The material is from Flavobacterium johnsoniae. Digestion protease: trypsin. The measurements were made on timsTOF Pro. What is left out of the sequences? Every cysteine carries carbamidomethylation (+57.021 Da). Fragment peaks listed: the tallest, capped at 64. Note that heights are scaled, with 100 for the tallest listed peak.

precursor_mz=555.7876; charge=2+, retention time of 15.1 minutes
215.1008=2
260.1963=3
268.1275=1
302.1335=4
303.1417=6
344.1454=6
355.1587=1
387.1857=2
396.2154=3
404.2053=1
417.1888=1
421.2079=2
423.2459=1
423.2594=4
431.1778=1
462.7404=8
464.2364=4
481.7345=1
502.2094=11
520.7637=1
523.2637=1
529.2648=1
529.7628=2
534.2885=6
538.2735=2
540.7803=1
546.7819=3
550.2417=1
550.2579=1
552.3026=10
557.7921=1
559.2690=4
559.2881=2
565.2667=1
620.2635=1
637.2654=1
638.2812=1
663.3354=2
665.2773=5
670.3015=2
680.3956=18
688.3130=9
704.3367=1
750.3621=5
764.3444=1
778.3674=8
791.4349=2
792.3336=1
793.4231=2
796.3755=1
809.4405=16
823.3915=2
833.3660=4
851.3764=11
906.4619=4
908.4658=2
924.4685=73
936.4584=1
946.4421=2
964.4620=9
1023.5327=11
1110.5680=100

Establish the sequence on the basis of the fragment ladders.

The precursor ion (m/z 555.7876, charge 2+) has a neutral mass of 1109.561 Da.

Reading the y ions from the C-terminus, with water plus a proton (19.018) as the start:
y2 260.1963: +241.1785 = a gap that fits K + L/I (order open)
y3 423.2594: +163.0631 = Y
y4 552.3026: +129.0432 = E
y5 680.3956: +128.0930 = K
y6 809.4405: +129.0449 = E
y7 924.4685: +115.0280 = D
y8 1023.5327: +99.0642 = V
From the end of the y ladder to the whole peptide (MH+): 87.04 = S

b ladder (N-terminus first), start = proton (1.007):
b? 302.1335: +301.1262 = a gap that fits D + W (order open)
b? 431.1778: +129.0443 = E
b? 559.2690: +128.0912 = K
b? 688.3130: +129.0440 = E
b? 851.3764: +163.0634 = Y
b? 964.4620: +113.0856 = L/I
From the last b ion to the whole peptide (MH+, less water): 128.10 = K

We match the spectrum to SVDEKEYIK, calculated mass 1109.560 Da. The masses do not tell L from I, so that choice is not read from the ladders.

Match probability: 0.99
Fragment matches: y2 260.1963 | y3 423.2594 | y4 552.3026 | y5 680.3956 | y6 809.4405 | y7 924.4685 | y7++ 462.7404 | y8 1023.5327 | b3 302.1335 | b4 431.1778 | b5 559.2690 | b6 688.3130 | b7 851.3764 | b8 964.4620 | y4-H2O 534.2885 | y6-H2O 791.4349 | y6-H2O++ 396.2154 | y7-H2O 906.4619 | b6-H2O 670.3015 | b7-H2O 833.3660 | b7-H2O++ 417.1888 | b8-H2O 946.4421 | precursor-H2O++ 546.7819 | precursor 1110.5680 | int VD 215.1008 | int VDE 344.1454 | int EKE 387.1857 | int KEY 421.2079 | int DEKE 502.2094